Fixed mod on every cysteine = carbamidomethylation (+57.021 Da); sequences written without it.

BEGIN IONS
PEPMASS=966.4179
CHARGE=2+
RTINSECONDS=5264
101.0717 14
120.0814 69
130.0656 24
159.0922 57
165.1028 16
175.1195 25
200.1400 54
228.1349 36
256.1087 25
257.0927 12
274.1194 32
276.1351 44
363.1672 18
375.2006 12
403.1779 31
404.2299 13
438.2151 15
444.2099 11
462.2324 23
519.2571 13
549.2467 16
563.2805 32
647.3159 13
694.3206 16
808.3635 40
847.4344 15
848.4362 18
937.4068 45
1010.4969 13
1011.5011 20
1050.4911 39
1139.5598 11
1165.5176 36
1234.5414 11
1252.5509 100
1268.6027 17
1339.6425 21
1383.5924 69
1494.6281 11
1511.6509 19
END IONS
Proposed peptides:
#1 WSFQMSDLENMTSAER: 0.99
PTMs: none
Theoretical neutral mass: 1930.8189 Da
Intensity explained: 71%
Protein match: AT-rich interactive domain-containing protein 4B (ARID4B, Q4LE39)
Residues whose order the peaks leave open: W1-S2, A14-E15
Peak annotations:
  101.07 imm Q
  120.08 imm F
  159.09 imm W
  175.12 y1
  256.11 b2-H2O
  274.12 b2
  276.14 int. FQ
  363.17 int. SFQ
  375.20 y3
  403.18 b3-H2O
  462.23 y4
  549.25 b4
  563.28 y5
  694.32 y6
  808.36 y7
  937.41 y8
  1050.49 y9
  1165.52 y10
  1234.54 y11-H2O
  1252.55 y11
  1383.59 y12
  1494.63 y13-NH3
  1511.65 y13

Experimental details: The sample is from Homo sapiens. Sample conditions: material: bladder tissue; method: LC-MS/MS, Q Exactive HF. The protein sample was treated with trypsin for digestion. Frag. method: HCD.